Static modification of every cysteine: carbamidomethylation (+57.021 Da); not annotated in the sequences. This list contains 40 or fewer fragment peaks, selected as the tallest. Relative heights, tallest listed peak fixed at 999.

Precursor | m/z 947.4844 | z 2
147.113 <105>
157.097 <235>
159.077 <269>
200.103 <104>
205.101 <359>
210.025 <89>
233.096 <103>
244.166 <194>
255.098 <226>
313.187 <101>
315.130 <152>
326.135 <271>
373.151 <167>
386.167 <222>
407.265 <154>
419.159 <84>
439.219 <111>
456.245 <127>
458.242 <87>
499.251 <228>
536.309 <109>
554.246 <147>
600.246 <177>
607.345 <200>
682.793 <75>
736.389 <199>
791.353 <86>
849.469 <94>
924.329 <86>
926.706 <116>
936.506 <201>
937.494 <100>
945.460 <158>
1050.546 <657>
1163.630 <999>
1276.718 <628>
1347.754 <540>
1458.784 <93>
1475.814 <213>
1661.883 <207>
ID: TMN(deam)AQAIINSIEAEFLK
Probability: 95%
Next best: n/a
Calculated monoisotopic mass: 1892.9554 Da
Precursor mass error: -0.6 ppm
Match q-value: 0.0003
Protein match: Large ribosomal subunit protein bL19 (rplS, P36239)
Location: 2-18
Species: Synechocystis sp.
Neutral mass: 1892.954 Da
Residues whose order the peaks leave open: T1-M2, N3-A4, F15-L16
Peak annotations:
  147.11 y1
  200.10 internal AQ
  205.10 a2
  233.10 b2
  313.19 internal QAI
  315.13 internal N(deam)AQ
  386.17 internal N(deam)AQA
  407.27 y3
  419.16 b4
  536.31 y4
  600.25 b6-H2O
  607.35 y5
  736.39 y6
  849.47 y7
  936.51 y8
  1050.55 y9
  1163.63 y10
  1276.72 y11
  1347.75 y12
  1458.78 y13-NH3
  1475.81 y13
  1661.88 y15

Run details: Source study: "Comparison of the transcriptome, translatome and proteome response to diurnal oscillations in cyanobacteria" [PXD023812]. Species: Synechocystis sp. PCC 6803 substr. GT-I. Experimental condition: strain: PCC 6803 substrain GT-I; material: cells; medium: BG-11; setting: turbidostat photobioreactor, artificial day-night light regime, 7% CO2. The proteins were cleaved with trypsin. The peptide ions were fragmented by HCD; the mass spectrometer was Q Exactive HF.